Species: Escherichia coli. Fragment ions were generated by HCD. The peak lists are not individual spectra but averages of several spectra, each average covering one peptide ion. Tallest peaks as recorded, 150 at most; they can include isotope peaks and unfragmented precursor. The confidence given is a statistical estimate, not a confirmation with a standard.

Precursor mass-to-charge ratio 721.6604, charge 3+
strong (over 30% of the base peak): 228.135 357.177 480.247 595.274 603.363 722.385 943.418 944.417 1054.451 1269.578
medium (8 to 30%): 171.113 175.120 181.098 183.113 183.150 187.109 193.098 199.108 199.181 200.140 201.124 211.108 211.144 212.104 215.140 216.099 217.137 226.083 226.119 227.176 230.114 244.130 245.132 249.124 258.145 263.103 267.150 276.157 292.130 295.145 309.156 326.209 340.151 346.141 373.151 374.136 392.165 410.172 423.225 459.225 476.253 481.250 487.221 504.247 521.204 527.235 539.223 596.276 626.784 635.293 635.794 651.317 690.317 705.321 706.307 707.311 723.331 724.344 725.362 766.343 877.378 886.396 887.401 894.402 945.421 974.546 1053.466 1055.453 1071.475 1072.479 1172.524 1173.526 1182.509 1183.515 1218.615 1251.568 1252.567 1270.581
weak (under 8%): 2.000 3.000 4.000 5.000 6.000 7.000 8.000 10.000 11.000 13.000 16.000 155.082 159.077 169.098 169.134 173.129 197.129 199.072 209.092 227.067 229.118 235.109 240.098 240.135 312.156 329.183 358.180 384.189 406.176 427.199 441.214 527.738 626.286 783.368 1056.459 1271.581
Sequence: INEFFDQPTQGYQDGFEK
Confidence in the match: secure, 99%
Also possible: none found
Modifications: none
Theoretical neutral mass: 2161.9593 Da
Explained intensity: 66%
Backbone bonds with an ion: 15 of 17
Organism: Escherichia coli
Residues the ladder does not order: I1-N2, E17-K18
Explained peaks:
ion	m/z
y2	276.16
y3	423.23
y4	480.25
y5	595.27
y6	723.33
y7	886.40
y8	943.42
y9	1071.48
y10	1172.52
y11	1269.58
y11²⁺	635.29
b2	228.14
b3	357.18
b4	504.25
b5	651.32
b6	766.34
b7	894.40
y2-H2O	258.15
y6-H2O	705.32
y6-NH3	706.31
y9-H2O	1053.47
y9-NH3	1054.45
y9-H2O²⁺	527.24
y11-H2O	1251.57
y11-H2O²⁺	626.29
y11-NH3²⁺	626.78
y12-H2O²⁺	690.32
b2-NH3	211.11
b3-NH3	340.15
b4-NH3	487.22
b7-NH3	877.38
a2	200.14
a3	329.18
a4	476.25
internal PT-CO	171.11
internal PT-H2O	181.10
internal PT	199.11
internal TQ-H2O	212.10
internal QP	226.12
internal TQ	230.11
internal FD-CO	235.11
internal FD	263.10
internal FF-CO	267.15
internal YQ	292.13
internal FF	295.15
internal PTQG	384.19
internal FFD	410.17
internal EFFD	539.22
b3 13C	358.18
y4 13C	481.25
y9-H2O²⁺ 13C	527.74
y5 13C	596.28
y11²⁺ 13C	635.79
y6-NH3 13C	707.31
y6 13C	724.34
y7 13C	887.40
y8 13C	944.42
y8 13C2	945.42
y9-NH3 13C	1055.45
y9-NH3 13C2	1056.46
y9 13C	1072.48
y10 13C	1173.53
y11-H2O 13C	1252.57
y11 13C	1270.58
y11 13C2	1271.58